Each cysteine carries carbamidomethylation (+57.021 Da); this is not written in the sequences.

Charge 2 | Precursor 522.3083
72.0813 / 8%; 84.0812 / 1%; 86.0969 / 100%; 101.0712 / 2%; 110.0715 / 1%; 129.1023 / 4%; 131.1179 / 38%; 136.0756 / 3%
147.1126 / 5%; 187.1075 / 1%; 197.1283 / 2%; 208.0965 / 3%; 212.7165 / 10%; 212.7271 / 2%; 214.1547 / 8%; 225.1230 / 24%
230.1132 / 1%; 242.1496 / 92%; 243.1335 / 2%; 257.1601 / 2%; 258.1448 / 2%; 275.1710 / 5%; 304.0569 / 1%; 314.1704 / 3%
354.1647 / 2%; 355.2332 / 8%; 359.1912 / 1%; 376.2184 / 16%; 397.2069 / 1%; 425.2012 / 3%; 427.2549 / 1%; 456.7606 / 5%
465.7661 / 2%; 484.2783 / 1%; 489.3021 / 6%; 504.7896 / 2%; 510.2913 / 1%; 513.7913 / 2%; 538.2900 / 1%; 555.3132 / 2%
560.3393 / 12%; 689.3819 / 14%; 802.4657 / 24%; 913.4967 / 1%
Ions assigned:
| m/z | ion |
|---|---|
| 147.1126 | y1 |
| 275.1710 | y2 |
| 376.2184 | y3 |
| 489.3021 | y4 |
| 560.3393 | y5 |
| 689.3819 | y6 |
| 802.4657 | y7 |
| 465.7661 | y8 2+ |
| 242.1496 | b2 |
| 355.2332 | b3 |
| 484.2783 | b4 |
| 555.3132 | b5 |
| 129.1023 | y1-H2O |
| 257.1601 | y2-H2O |
| 258.1448 | y2-NH3 |
| 359.1912 | y3-NH3 |
| 913.4967 | y8-NH3 |
| 456.7606 | y8-H2O 2+ |
| 225.1230 | b2-NH3 |
| 538.2900 | b5-NH3 |
| 214.1547 | a2 |
| 513.7913 | prec-NH3 2+ |
| 230.1132 | TQ internal |
| 243.1335 | LE internal |
| 314.1704 | LEA internal |
| 427.2549 | LEAI internal |
| 84.0812 | immonium K-NH3 |
| 86.0969 | immonium L/I |
| 101.0712 | immonium Q |
First choice: LQLEAITQK (99%)
Modifications: none | Elemental formula: C46H82N12O15 | Calculated monoisotopic mass: 1042.6023 Da | Precursor error: -0.2 ppm | Matched intensity: 81% | Protein: Aldose reductase (CNAG_05521, J9VWX4) | Residues: 254-262 | Species: Cryptococcus neoformans

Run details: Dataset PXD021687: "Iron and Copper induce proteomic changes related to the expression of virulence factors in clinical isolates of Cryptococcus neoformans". Organism: Cryptococcus neoformans VNI. Sample details: strain: clinical isolate 2807 (VNI); material: cytoplasmic protein extract of yeast cells; medium: minimal medium. Digestion protease: trypsin. For these measurements the instrument was Q Exactive HF.